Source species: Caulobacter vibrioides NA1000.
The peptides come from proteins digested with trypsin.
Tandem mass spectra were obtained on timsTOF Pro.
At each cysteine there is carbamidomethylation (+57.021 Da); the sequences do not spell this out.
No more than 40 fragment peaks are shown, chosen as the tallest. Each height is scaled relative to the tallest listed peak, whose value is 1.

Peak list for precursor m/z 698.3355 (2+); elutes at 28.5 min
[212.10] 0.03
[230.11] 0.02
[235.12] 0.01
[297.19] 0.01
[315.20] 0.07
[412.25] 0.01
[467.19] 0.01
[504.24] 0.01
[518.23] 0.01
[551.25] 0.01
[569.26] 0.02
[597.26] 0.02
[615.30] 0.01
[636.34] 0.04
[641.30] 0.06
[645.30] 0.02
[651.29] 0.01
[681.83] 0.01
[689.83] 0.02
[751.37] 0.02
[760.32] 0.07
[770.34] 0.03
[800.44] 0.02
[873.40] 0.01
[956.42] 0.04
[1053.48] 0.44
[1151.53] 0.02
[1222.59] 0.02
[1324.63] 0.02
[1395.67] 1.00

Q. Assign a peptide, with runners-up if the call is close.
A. ATGLPWEHEAER
Confidence: 0.99
Competing matches: none

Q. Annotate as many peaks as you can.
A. 212.10 b3-H2O, 230.11 b3, 467.19 int EHEA, 504.24 y4, 641.30 y5, 770.34 y6, 956.42 y7, 1053.48 y8, 1324.63 y11, 1395.67 prec

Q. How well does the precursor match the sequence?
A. -1.0 ppm, based on a calculated m/z of 698.3362.

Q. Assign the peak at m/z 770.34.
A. The peak at m/z 770.34 is y6: the last 6 residues (EHEAER), charge 1+.

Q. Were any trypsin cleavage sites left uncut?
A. No, none.